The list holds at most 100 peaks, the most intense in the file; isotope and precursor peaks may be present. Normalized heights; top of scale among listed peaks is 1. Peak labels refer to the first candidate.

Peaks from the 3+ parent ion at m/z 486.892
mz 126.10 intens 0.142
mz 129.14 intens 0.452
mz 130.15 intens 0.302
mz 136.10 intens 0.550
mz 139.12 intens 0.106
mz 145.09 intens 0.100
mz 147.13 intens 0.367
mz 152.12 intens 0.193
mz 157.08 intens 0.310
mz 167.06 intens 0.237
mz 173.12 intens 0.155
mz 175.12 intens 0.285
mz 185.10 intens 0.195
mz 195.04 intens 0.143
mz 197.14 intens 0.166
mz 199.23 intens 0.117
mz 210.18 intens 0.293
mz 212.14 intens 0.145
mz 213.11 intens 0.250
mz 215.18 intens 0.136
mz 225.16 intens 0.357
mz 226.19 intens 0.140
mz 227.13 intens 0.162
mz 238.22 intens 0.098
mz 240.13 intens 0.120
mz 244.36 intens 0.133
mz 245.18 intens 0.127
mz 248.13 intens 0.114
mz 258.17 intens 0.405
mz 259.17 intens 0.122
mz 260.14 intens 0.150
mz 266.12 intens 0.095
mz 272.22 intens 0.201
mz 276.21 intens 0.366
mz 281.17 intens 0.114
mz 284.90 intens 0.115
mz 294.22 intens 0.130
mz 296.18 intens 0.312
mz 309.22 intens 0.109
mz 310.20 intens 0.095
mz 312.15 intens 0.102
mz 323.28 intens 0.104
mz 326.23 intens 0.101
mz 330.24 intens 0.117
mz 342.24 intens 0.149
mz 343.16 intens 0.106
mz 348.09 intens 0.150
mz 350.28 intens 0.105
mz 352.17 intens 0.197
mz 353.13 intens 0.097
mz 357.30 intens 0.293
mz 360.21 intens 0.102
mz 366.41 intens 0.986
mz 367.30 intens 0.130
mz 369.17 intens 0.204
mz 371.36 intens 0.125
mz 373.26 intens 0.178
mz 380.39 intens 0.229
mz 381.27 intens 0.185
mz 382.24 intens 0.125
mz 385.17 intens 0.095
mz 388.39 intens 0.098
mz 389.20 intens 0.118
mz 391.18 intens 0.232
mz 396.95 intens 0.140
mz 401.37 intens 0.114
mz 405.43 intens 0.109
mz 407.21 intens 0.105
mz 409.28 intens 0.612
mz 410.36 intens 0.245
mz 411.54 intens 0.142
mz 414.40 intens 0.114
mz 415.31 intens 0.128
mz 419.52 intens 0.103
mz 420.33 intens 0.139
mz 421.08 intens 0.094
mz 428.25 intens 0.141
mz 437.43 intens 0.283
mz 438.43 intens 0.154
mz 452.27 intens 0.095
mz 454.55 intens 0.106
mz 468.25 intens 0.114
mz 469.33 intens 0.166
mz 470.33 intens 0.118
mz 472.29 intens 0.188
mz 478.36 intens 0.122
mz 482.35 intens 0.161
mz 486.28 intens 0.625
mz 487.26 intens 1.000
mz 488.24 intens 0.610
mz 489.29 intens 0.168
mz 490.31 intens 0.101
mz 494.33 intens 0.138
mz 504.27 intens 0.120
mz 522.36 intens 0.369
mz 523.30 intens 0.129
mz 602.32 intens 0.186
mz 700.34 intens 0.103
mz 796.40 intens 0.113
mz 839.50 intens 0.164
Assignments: 147.13 is y1 +K | 276.21 is y2 +E | 602.32 is y5 +NPD | 350.28 is y6++ +P | 469.33 is y8++ +AS[+79.9663] | 225.16 is b2 +HS | 296.18 is b3 +A | 409.28 is b4 +I | 522.36 is b5 +L | 129.14 is y1-H2O | 373.26 is y3-H2O | 437.43 is b9-H3PO4++ | 197.14 is a2 | 454.55 is prec-H3PO4+++ | 523.30 is b5 isotope
Candidates, best first:
* HSAILAS[+79.9663]PNPDEK: 0.99
Mods: phosphorylation on S7 | Elemental formula: C59H96N17O24P | Matched intensity: 21% | Precursor neutral mass: 1457.654 Da

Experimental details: Sample source (organism): Mus musculus. Instrument for these spectra: Orbitrap Fusion Lumos. Fragment tolerance: 0.5 m/z.